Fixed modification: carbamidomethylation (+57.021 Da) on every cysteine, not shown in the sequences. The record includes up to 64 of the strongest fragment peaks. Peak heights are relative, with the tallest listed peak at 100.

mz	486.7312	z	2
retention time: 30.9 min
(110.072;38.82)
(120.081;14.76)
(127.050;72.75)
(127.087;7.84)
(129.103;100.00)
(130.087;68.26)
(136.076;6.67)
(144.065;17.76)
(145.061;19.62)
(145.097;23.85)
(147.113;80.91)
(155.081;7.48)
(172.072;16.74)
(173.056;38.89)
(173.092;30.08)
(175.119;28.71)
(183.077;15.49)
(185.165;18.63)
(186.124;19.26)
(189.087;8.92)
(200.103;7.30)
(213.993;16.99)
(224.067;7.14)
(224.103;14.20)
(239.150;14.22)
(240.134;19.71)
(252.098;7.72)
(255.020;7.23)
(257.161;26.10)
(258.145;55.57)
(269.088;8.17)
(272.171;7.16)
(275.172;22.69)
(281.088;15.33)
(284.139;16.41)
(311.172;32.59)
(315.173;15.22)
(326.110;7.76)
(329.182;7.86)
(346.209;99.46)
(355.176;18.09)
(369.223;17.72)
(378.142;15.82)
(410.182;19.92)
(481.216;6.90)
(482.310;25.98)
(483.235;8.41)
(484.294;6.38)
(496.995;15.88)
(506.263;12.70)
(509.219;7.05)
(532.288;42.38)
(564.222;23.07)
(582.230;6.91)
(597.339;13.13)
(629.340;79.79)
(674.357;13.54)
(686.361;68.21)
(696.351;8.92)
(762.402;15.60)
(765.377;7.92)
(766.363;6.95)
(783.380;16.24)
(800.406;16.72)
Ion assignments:
mz,ion
147.113,y1 +K
275.172,y2 +Q
346.209,y3 +A
532.288,y4 +W
629.340,y5 +P
315.173,y5^2+
686.361,y6 +G
800.406,y7 +N
173.056,b2 +GD
129.103,y1-18
130.087,y1-17
257.161,y2-18
258.145,y2-17
329.182,y3-17
783.380,y7-17
269.088,b3-18
326.110,b4-18
145.061,a2
127.087,internal GP-28
155.081,internal GP
172.072,internal NG
200.103,internal AQ
284.139,internal PW
355.176,internal PWA
483.235,internal PWAQ
Possible peptides: {"GDNGPWAQK": "very high, 99%"}
Chemical formula: C42H61N13O14 | Explained intensity: 56% | Cleavages seen: 7 of 8 | Protein match: Arylsulfatase G (ARSG, Q96EG1) | Organism: Homo sapiens | Observed mass: 971.448 Da

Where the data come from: organism=Homo sapiens. Precursor fragmentation: HCD.